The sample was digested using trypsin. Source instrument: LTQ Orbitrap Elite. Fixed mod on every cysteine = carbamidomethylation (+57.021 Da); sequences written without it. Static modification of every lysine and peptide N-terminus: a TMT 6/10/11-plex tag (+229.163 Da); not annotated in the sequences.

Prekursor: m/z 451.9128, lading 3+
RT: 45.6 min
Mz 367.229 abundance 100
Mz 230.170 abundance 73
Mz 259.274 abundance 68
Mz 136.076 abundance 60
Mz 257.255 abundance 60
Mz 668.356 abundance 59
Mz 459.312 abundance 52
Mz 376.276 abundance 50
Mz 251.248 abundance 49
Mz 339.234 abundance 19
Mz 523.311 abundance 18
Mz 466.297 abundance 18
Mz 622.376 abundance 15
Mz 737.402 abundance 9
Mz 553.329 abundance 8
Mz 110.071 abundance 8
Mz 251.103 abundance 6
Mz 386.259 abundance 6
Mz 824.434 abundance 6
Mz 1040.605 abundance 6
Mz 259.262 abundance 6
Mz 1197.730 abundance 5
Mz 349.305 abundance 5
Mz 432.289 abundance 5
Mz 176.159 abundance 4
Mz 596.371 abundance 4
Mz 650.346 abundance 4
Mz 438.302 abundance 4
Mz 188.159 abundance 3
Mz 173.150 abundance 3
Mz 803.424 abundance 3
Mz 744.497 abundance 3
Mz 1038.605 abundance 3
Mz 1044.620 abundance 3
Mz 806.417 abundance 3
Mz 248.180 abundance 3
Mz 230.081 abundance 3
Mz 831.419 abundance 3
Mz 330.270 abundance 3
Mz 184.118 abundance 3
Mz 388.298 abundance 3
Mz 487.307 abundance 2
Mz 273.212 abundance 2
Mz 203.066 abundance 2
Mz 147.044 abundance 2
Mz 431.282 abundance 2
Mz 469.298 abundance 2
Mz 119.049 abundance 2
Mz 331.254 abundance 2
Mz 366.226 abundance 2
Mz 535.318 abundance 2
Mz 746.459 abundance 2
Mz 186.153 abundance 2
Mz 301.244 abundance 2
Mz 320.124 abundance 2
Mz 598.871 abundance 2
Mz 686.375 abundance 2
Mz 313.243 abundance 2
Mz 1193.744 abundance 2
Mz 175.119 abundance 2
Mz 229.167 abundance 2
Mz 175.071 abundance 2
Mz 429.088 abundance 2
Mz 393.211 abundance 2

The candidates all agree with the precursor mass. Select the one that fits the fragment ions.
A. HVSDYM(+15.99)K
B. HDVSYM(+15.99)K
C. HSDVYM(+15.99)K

A, i.e. HVSDYM(+15.99)K.

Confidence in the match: very high, 99%
Peak assignments:
367.229  b1
230.170  tag ion
136.076  immonium Y
668.356  b4
459.312  y2-CH4SO
376.276  y1
339.234  a1
523.311  y2
466.297  b2
622.376  y3-CH4SO
737.402  y4-CH4SO
553.329  b3
110.071  immonium H
824.434  y5-CH4SO
650.346  b4-H2O
438.302  a2
803.424  a5
831.419  b5
184.118  b1²⁺
203.066  int. SD
535.318  b3-H2O
686.375  y3
175.071  int. SD-CO